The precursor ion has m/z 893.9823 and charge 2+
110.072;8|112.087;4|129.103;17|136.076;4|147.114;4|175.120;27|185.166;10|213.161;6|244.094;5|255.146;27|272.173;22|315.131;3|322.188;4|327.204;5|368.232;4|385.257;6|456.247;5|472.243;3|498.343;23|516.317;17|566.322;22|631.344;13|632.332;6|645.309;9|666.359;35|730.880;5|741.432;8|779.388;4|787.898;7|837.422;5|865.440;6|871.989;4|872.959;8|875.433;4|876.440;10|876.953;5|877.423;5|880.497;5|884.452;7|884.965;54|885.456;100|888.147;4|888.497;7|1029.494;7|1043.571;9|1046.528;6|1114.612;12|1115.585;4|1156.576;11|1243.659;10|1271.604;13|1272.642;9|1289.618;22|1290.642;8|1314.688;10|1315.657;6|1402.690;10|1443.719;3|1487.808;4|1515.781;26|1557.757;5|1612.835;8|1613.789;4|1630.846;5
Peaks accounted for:
mz,ion
175.120,y1
272.173,y2
385.257,y3
498.343,y4
741.432,y6
566.322,y9++
666.359,y11++
730.880,y12++
787.898,y13++
213.161,b2
327.204,b3
456.247,b4
1046.528,b9
1289.618,b11
645.309,b11++
1402.690,b12
1515.781,b13
1612.835,b14
255.146,y2-NH3
368.232,y3-NH3
880.497,y7-NH3
1043.571,y8-NH3
1114.612,y9-NH3
1243.659,y10-NH3
1314.688,y11-NH3
1443.719,y12-NH3
1557.757,y13-NH3
779.388,y13-NH3++
1029.494,b9-NH3
1271.604,b11-H2O
185.166,a2
884.965,precursor-H2O++
885.456,precursor-NH3++
244.094,internal NE
315.131,internal NEA
112.087,immonium R-NH3
136.076,immonium Y
Peptide: IVNEAEAYRNELLPR [very strong, 99%]
Mods: none | Molecular formula: C78H127N23O25 | Calculated monoisotopic mass: 1785.9373 Da | Mass error: +7.1 ppm | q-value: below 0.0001 | Protein: Protein HflK (DVU_0684, Q72E94) | Location: 268-282

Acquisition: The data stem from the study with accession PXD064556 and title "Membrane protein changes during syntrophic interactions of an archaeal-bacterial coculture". The study covers Nitratidesulfovibrio vulgaris str. Hildenborough and Methanococcus maripaludis S2. Experimental condition: material: whole cells; medium: CCMA medium, anaerobic, 37 °C; time: stationary phase. Peptides were generated by digestion with trypsin. Instrument used: Orbitrap Exploris 480. Fragmentation used: HCD.